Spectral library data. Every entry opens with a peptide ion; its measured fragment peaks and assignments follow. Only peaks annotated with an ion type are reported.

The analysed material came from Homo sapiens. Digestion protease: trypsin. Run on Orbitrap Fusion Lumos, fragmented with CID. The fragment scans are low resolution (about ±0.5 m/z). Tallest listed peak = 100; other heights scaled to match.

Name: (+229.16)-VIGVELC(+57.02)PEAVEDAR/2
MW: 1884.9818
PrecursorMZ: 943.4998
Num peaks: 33
301.20 9 a1
329.21 24 b1
361.20 6 y3
442.35 22 b2
499.34 28 b3
570.44 7 a4
598.48 31 b4
660.37 23 y6
727.46 53 b5
789.46 4 y7
840.58 38 b6
886.46 41 y8
934.61 10 precursor-H2O^2+
972.68 7 a7
1000.66 53 b7
1029.47 4 y9-NH3
1046.49 38 y9
1159.55 50 y10
1160.46 15 y10 iso1
1226.71 24 b9
1270.62 6 y11-H2O
1288.58 57 y11
1289.60 6 y11 iso1
1297.72 13 b10
1387.68 17 y12
1396.85 16 b11
1444.71 72 y13
1445.57 9 y13 iso1
1525.79 12 b12
1557.73 82 y14
1558.77 9 y14 iso1
1640.84 100 b13
1711.84 7 b14
ID confidence: 99%

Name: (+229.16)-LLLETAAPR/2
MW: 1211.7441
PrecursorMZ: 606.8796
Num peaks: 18
255.14 21 y2-NH3
272.22 15 y2
315.29 18 a1
343.26 42 y3 or b1
428.28 6 a2
456.38 47 b2
515.26 81 y5
541.40 33 a3
569.41 23 b3
597.93 58 precursor-H2O^2+
644.32 20 y6
698.52 71 b4
757.45 44 y7
781.56 7 b5-H2O
799.58 14 b5
852.56 9 b6-H2O or y8-H2O
870.62 100 y8 or b6
941.61 79 b7
ID confidence: 99%